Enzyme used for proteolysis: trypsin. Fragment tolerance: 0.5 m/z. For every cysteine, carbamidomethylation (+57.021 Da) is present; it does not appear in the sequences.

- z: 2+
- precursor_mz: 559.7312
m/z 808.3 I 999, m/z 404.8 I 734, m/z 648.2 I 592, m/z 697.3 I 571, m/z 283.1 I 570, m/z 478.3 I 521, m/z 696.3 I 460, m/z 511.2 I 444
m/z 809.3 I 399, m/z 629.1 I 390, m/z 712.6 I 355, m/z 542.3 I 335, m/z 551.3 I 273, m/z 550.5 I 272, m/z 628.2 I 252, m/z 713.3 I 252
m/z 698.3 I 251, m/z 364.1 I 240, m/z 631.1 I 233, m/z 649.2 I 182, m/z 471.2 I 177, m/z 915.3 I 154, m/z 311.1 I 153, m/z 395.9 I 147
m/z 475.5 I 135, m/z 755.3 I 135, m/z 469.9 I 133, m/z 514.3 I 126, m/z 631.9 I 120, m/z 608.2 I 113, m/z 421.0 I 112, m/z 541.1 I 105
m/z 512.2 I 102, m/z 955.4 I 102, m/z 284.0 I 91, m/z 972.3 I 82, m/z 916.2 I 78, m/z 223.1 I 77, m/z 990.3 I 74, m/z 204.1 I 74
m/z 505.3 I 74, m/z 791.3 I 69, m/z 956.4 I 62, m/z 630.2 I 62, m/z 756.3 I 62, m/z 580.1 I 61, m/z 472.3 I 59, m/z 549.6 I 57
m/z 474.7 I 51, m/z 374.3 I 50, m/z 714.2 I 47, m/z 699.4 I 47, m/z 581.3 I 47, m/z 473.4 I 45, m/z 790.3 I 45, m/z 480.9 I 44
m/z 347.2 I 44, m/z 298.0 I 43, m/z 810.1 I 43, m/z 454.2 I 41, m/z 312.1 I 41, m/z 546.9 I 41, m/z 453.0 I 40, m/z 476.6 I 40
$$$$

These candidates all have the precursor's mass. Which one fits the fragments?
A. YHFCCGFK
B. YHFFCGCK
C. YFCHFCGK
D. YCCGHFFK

YFCHFCGK, labeled C.

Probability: 0.99
Matched peaks: y2 at 204.1, y3 at 364.1, y4 at 511.2, y5 at 648.2, y6 at 808.3, y6^2 at 404.8, y7 at 955.4, y7^2 at 478.3, b2 at 311.1, b3 at 471.2, b4 at 608.2, b5 at 755.3, b6 at 915.3, b7 at 972.3, y3-NH3 at 347.2, y6-H2O at 790.3, y6-NH3 at 791.3, a2 at 283.1, b3 isotope at 472.3, y4 isotope at 512.2, y5 isotope at 649.2, b5 isotope at 756.3, y6 isotope at 809.3, b6 isotope at 916.2, y7 isotope at 956.4